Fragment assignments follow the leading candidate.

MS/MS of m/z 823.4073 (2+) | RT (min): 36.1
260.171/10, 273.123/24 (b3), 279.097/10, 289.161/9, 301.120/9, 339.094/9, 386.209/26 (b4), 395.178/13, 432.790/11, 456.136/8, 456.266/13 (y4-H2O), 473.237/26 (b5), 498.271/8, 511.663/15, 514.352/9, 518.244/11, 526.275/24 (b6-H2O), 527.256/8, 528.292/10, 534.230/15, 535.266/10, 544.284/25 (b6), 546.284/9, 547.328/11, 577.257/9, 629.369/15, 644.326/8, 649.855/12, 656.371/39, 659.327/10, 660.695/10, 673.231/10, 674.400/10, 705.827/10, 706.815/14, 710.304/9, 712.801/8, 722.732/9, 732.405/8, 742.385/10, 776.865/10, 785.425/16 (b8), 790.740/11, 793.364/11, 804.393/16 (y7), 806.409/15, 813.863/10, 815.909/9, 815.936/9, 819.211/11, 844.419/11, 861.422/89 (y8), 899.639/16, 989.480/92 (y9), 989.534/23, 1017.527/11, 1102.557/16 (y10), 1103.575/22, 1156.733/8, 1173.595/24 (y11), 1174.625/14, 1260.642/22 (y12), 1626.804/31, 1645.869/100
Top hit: (+57.02)-GSALSALQGTNDEIGR (low, 40%); or anything else (low, 60%)
Observed mass: 1644.800 Da

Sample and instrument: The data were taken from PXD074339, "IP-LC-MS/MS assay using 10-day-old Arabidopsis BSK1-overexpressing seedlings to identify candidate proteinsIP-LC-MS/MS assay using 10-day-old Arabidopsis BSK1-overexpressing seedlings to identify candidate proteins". organism=Arabidopsis thaliana. Peptides were generated by digestion with trypsin. Instrument: timsTOF Pro, CID.